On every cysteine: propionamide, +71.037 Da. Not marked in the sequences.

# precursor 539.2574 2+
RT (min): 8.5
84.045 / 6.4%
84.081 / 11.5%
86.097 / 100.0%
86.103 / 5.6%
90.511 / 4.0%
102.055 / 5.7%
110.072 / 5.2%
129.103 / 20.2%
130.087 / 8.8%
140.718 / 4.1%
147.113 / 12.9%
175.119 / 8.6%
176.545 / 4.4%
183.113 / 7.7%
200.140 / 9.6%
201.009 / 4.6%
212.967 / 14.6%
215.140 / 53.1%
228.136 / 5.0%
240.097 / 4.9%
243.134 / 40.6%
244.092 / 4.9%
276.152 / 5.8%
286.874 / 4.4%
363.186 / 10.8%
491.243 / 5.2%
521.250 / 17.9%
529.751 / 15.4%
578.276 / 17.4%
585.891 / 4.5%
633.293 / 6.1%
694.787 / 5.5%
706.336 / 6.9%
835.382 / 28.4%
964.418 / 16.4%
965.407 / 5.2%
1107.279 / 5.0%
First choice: IEEQSQSEK, 99%
Modifications: none
Precursor mass error: +1.5 ppm
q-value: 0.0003
Organism: Bos taurus
Residues whose order the peaks leave open: none
Assigned peaks:
84.045 / 6.4% imm E-H2O
84.081 / 11.5% imm K-NH3
86.097 / 100.0% imm L/I
86.103 / 5.6% unknown
90.511 / 4.0% unknown
102.055 / 5.7% imm E
110.072 / 5.2% unknown
129.103 / 20.2% y1-H2O+
130.087 / 8.8% y1-NH3+
140.718 / 4.1% unknown
147.113 / 12.9% y1+
175.119 / 8.6% unknown
176.545 / 4.4% unknown
183.113 / 7.7% unknown
200.140 / 9.6% unknown
201.009 / 4.6% unknown
212.967 / 14.6% unknown
215.140 / 53.1% a2+
228.136 / 5.0% unknown
240.097 / 4.9% unknown
243.134 / 40.6% b2+
244.092 / 4.9% unknown
276.152 / 5.8% y2+
286.874 / 4.4% unknown
363.186 / 10.8% y3+
491.243 / 5.2% y4+
521.250 / 17.9% unknown
529.751 / 15.4% unknown
578.276 / 17.4% y5+
585.891 / 4.5% unknown
633.293 / 6.1% unknown
694.787 / 5.5% unknown
706.336 / 6.9% y6+
835.382 / 28.4% y7+
964.418 / 16.4% y8+
965.407 / 5.2% unknown
1107.279 / 5.0% unknown

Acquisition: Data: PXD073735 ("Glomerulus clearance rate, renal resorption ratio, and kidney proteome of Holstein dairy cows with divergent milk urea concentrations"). The sample under study is from Bos taurus. The proteins had been digested by trypsin. Instrument of acquisition: Q Exactive HF.